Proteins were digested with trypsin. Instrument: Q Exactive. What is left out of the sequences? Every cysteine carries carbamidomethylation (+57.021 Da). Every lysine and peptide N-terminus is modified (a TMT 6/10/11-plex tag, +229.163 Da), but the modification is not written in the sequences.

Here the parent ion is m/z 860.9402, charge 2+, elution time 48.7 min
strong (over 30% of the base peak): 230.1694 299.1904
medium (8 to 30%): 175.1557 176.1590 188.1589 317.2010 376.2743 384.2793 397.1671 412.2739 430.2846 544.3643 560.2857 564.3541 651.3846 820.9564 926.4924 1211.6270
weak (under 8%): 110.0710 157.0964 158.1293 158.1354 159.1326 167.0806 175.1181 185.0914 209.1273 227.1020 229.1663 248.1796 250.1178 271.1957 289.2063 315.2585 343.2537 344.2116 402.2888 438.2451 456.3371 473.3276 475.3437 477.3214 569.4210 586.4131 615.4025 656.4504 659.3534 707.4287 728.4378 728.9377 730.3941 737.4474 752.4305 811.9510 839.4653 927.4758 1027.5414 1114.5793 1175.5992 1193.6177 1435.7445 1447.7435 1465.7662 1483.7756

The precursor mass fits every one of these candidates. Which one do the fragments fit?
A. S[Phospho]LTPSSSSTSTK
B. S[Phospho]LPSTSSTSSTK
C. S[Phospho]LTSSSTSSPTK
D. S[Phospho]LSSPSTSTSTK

B, S[Phospho]LPSTSSTSSTK. Totals of matched b and y ions: 8 for A, 11 for B, 4 for C and 6 for D.

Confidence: firm
Peaks accounted for: 230.17 = cleaved tag; 376.27 = y1; 397.17 = b1; 412.27 = b2-H3PO4; 477.32 = y2; 564.35 = y3; 651.38 = y4; 752.43 = y5; 811.95 = precursor-H3PO4++; 839.47 = y6; 926.49 = y7; 1027.54 = y8; 1114.58 = y9; 1193.62 = y10-H2O; 1211.63 = y10